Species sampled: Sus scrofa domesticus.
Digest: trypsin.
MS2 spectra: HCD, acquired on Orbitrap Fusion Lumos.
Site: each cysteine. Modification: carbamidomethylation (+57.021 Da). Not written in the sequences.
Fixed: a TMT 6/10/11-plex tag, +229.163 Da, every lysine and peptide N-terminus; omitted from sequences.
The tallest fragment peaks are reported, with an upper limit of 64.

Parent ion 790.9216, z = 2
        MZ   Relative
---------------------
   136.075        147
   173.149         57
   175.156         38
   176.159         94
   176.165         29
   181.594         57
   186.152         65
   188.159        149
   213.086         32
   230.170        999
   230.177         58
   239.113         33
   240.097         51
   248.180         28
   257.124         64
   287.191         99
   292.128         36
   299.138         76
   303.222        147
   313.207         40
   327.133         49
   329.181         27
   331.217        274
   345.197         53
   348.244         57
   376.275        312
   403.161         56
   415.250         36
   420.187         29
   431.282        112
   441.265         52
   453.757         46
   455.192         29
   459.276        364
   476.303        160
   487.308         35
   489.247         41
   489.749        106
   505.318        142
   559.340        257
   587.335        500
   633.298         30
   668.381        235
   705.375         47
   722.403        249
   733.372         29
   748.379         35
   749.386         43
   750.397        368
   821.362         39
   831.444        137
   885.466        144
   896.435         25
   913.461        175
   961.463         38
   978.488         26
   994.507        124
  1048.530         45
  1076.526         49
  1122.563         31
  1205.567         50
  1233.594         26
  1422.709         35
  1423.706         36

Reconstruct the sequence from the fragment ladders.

Precursor record: m/z 790.9216 | charge 2+ | neutral mass 1579.829 Da.

The y series goes from the C-terminus, and its starting value is water plus a proton (19.018):
y1 376.275: +357.257 = K(+229.16)
y2 505.318: +129.043 = E
y3 668.381: +163.063 = Y
y4 831.444: +163.063 = Y
y5 994.507: +163.063 = Y
y6 1122.563: +128.056 = Q
Last y ion to MH+: 458.27 = perhaps Q + T, after taking off the terminal +229.16 (order unknown)

From a start of one proton (1.007), the b ions read from the N-terminal end:
b1 331.217: +330.210 = T with the terminal +229.16
b2 459.276: +128.059 = Q
b3 587.335: +128.059 = Q
b4 750.397: +163.062 = Y
b5 913.461: +163.064 = Y
b6 1076.526: +163.065 = Y
b7 1205.567: +129.041 = E
Mass difference, last b ion to MH+ minus H2O: 357.26 = K(+229.16)

For the matched peptide, TQQYYYEK, the calculated mass is 1579.829 Da.

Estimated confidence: 99%
Matched peaks:
ion	m/z
y1	376.275
y2	505.318
y3	668.381
y4	831.444
y5	994.507
y6	1122.563
b1	331.217
b2	459.276
b3	587.335
b4	750.397
b5	913.461
b6	1076.526
b7	1205.567
y2-H2O	487.308
y5-NH3^2	489.247
y7-NH3	1233.594
b2-H2O	441.265
b4-NH3	733.372
b5-NH3	896.435
a1	303.222
a2	431.282
a3	559.340
a4	722.403
a5	885.466
a6	1048.530
internal QQ	257.124
internal QY	292.128
internal YY-CO	299.138
internal YY	327.133
internal QQY	420.187
internal QYY	455.192
imm Y	136.075
intact tag	230.170